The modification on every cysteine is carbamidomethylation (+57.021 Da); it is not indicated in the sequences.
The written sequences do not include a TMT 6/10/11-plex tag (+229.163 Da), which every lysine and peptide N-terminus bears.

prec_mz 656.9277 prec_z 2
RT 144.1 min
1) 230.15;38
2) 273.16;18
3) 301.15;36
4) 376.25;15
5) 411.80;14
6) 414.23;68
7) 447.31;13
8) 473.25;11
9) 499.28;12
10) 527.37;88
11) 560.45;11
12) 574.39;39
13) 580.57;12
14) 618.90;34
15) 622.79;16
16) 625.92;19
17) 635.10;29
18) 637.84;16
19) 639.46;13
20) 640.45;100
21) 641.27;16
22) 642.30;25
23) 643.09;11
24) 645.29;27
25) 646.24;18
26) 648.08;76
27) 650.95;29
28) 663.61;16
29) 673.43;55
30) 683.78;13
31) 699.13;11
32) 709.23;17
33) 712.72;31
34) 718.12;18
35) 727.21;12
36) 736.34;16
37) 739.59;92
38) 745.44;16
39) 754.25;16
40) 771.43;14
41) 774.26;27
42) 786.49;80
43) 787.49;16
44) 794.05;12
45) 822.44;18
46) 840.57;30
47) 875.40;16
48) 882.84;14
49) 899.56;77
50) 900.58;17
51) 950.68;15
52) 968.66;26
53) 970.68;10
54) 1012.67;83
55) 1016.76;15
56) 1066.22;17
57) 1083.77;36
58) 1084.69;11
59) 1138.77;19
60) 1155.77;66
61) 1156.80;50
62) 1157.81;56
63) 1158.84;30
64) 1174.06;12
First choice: ALLLVTQLGR (confidence 99%)
Modified residues: only the fixed ones
Bonds covered: 8 of 9
Protein: GTPase IMAP family member 1 (GIMAP1, Q8WWP7)
Taxon: Homo sapiens
Measured neutral mass: 1311.841 Da
Order not fixed by the main ion series: L8-G9
Labelled peaks:
a1 273.16
b1 301.15
b2 414.23
y4 473.25
a3 499.28
b3 527.37
y5 574.39
b4 640.45
b4 isotope 641.27
precursor-18^2 648.08
y6 673.43
b5 739.59
y7 786.49
y7 isotope 787.49
b6 840.57
y8 899.56
y8 isotope 900.58
b7-18 950.68
b7 968.66
y9 1012.67
b9 1138.77

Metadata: Sample origin: Homo sapiens. Digestion protease: trypsin. Peptides were fragmented with CID and the spectra were recorded on Orbitrap Fusion. MS2 resolution: low (0.5 m/z tolerance).